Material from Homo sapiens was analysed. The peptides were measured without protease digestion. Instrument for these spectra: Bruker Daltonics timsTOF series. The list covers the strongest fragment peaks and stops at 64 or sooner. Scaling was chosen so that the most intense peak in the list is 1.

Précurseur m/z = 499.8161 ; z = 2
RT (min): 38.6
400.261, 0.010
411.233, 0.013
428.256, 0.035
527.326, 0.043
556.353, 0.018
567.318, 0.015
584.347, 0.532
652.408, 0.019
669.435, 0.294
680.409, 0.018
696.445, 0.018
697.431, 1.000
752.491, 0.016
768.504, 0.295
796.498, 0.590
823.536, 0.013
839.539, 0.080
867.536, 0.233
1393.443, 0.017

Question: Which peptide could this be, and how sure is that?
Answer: RTVAVGIVAI
Conf.: 99%

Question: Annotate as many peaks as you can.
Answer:
428.256  b4
527.326  b5 +V
584.347  b6 +G
697.431  b7 +I
796.498  b8 +V
867.536  b9 +A
411.233  b4-NH3
567.318  b6-NH3
680.409  b7-NH3
400.261  a4
556.353  a6
669.435  a7
768.504  a8
839.539  a9

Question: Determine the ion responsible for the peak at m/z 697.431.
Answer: Assignment for m/z 697.431: b7, i.e. the first 7 residues (RTVAVGI), charge 1+.

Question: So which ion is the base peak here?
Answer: The peak at m/z 697.431 belongs to b7, i.e. the first 7 residues (RTVAVGI), charge 1+.

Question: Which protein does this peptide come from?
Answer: Fibroblast growth factor 7 (FGF7, P21781), residues 101 to 110.